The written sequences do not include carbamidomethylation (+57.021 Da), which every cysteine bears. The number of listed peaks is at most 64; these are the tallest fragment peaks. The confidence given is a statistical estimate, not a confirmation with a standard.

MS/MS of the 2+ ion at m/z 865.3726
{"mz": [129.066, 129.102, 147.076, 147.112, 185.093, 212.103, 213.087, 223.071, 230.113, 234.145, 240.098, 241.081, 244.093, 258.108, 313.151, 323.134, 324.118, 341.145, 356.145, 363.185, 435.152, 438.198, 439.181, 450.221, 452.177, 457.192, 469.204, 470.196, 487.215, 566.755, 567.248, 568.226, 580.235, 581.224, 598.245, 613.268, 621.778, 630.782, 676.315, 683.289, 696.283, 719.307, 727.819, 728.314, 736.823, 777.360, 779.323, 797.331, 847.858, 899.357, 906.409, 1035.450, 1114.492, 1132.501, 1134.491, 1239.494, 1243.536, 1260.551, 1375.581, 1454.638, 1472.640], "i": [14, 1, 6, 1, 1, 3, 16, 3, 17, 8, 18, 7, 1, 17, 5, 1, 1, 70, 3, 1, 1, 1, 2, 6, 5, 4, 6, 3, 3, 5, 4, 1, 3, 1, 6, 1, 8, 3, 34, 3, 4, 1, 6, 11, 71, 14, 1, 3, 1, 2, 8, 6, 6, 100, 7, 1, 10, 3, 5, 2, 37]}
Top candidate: EQPDQPEETPESESK, confident, 99%
Explained intensity: 89%; Cleavages seen: 12 of 14; Protein match: Uncharacterized protein (NEZAVI_LOCUS235, A0A9P0GWJ9); Residues: 104-118; Organism: Nezara viridula; Measured neutral mass: 1728.731 Da; Residues the ladder does not order: E1-Q2, P10-E11
What each peak is: 1132.501 [y10]; 736.823 [y13(2+)]; 341.145 [internal-QPD]; 1472.640 [y13]; 676.315 [y6]; 240.098 [b2-H2O]; 230.113 [a2]; 258.108 [b2]; 213.087 [internal-PD]; 777.360 [y7]; 728.314 [y13-NH3(2+)]; 1243.536 [y11-NH3]; 621.778 [y11-H2O(2+)]; 234.145 [y2]; 906.409 [y8]; 241.081 [b2-NH3]; 469.204 [internal-QPDQ]; 450.221 [y4]; 598.245 [b5]; 1114.492 [y10-H2O]; 727.819 [y13-H2O(2+)]; 1035.450 [y9]; 566.755 [y10(2+)]; 1375.581 [y12]; 452.177 [b4-H2O]; 696.283 [internal-PDQPEE]; 457.192 [internal-PEET]; 356.145 [internal-PEE]; 580.235 [b5-H2O]; 630.782 [y11(2+)]; 1260.551 [y11]; 683.289 [internal-PEETPE]; 470.196 [b4]; 1454.638 [y13-H2O]; 147.112 [y1]; 363.185 [y3]; 244.093 [internal-DQ]; 581.224 [b5-NH3]; 185.093 [internal-PD-CO]; 129.102 [y1-H2O]; 438.198 [internal-PDQP]

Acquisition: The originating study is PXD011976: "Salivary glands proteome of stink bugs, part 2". Taxonomy: Nezara viridula. Sample conditions: material: salivary glands; sex and stage: mature female; extract: soluble protein extract, trypsin digest. Protein cleavage by trypsin. MS/MS acquired on Q Exactive Plus.